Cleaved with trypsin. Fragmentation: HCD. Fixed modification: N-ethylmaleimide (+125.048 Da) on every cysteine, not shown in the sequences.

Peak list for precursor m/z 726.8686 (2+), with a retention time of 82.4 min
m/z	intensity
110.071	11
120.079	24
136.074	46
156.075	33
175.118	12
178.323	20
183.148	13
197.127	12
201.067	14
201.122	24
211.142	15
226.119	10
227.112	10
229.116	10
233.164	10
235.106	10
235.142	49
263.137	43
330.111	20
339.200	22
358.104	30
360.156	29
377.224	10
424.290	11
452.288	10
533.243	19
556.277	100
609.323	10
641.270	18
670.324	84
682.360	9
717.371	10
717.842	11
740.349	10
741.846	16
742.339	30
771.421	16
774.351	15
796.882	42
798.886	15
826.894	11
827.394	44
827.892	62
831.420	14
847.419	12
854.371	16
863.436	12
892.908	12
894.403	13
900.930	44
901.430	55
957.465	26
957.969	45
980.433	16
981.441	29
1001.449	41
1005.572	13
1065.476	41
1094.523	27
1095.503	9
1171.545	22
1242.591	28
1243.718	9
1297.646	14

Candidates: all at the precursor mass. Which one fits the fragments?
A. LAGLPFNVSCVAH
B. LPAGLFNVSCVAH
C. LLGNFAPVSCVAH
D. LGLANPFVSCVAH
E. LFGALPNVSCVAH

Answer: B
Ion matches (b and y): 9 for A, 13 for B, 6 for C, 6 for D and 7 for E.

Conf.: 0.99
Identified fragments:
- y1 +H, 156.075
- y2 +A, 227.112
- y5 +SCV, 641.270
- y6 +V, 740.349
- y7 +N, 854.371
- y8 +F, 1001.449
- y10 +GL, 1171.545
- y11 +A, 1242.591
- y12++ +P, 670.324
- b2 +LP, 211.142
- b4 +AG, 339.200
- b5 +L, 452.288
- b12, 1297.646
- a2, 183.148
- a5, 424.290
- internal-PAG, 226.119
- imm. H, 110.071
- imm. F, 120.079